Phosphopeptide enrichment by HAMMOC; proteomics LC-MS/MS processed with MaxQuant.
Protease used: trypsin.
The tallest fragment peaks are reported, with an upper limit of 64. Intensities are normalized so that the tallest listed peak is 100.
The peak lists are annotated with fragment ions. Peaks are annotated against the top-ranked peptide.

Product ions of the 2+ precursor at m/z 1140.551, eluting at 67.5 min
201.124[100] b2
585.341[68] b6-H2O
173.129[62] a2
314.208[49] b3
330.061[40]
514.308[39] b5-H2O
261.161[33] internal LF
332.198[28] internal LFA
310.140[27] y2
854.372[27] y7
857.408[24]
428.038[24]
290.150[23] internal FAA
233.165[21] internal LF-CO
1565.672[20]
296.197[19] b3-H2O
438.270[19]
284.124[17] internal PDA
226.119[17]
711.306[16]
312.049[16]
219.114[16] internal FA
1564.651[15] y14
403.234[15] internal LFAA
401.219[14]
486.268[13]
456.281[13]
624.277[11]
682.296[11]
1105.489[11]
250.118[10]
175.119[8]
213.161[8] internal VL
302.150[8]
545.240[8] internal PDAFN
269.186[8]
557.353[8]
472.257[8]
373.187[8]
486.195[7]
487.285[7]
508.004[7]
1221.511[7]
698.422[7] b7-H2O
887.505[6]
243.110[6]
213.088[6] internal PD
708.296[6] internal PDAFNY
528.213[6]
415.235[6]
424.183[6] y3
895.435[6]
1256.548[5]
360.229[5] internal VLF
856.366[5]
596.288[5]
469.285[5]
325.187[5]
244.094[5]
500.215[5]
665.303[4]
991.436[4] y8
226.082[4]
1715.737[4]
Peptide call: TVLFAALSGSLDNHPDAFNYQ
Match confidence: 0.90
Next best: none found
Mods: none | Molecular formula: C103H150N26O33 | Calculated monoisotopic mass: 2279.0859 Da | Bond coverage: 7 of 20 | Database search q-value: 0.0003 | Measured neutral mass: 2279.087 Da | Residues the ladder does not order: T1-V2, F4-L7, S8-N13, P15-F18, Y20-Q21